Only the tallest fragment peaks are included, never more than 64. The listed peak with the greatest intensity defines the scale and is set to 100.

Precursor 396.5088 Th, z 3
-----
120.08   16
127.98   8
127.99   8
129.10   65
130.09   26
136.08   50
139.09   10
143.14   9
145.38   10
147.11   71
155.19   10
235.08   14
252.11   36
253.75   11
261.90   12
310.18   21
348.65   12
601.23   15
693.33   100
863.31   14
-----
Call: NHFSDNYYK
Conf.: 99%
Modifications: none | Chemical formula: C54H70N14O17 | Calculated mass: 1186.5043 Da | Precursor mass error: +0.2 ppm | Bond coverage: 4 of 8 | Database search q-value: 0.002 | Observed mass: 1186.505 Da | Residues the ladder does not order: N1-H2, F3-D5, N6-Y7
Interpreted peaks: 120.08 is immonium F | 129.10 is y1-H2O | 130.09 is y1-NH3 | 136.08 is immonium Y | 147.11 is y1 | 235.08 is b2-NH3 | 252.11 is b2 | 310.18 is y2 | 601.23 is b5

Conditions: Species in the dataset: Spodoptera frugiperda and Trichoplusia ni. Sample conditions: strain: High Five; material: cells; extract: tryptic peptides, high pH reversed-phase prefractionated; method: MaxQuant Andromeda peak list, HCD FTMS. Digestion enzyme: trypsin. These are deconvoluted peaks, so an ion of higher charge, the precursor included, can appear at its 1+ m/z.